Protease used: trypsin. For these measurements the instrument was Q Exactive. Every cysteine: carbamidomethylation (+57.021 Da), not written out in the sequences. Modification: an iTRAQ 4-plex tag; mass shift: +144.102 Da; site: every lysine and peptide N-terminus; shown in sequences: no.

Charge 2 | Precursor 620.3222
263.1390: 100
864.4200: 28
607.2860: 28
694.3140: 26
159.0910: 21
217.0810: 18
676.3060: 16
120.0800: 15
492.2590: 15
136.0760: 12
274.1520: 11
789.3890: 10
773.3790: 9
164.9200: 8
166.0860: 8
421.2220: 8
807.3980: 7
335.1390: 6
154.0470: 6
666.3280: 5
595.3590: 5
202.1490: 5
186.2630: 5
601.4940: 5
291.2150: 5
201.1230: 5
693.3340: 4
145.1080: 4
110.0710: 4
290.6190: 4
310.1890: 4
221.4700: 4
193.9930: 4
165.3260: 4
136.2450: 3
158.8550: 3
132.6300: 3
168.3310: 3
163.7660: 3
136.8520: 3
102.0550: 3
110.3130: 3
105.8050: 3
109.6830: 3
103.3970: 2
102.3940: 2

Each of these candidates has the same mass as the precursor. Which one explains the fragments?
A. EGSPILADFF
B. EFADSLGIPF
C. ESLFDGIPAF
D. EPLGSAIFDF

B
Matched b and y ions stand at 2 for A, 9 for B, 2 for C and 2 for D.

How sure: almost certain, 99%
Fragment annotation: 166.0860 y1; 263.1390 y2; 274.1520 b1; 421.2220 b2; 492.2590 b3; 607.2860 b4; 694.3140 b5; 807.3980 b6; 864.4200 b7; 676.3060 b5-18; 789.3890 b6-18; 201.1230 internal SL; 102.0550 Imm-E; 120.0800 Imm-F; 145.1080 tag ion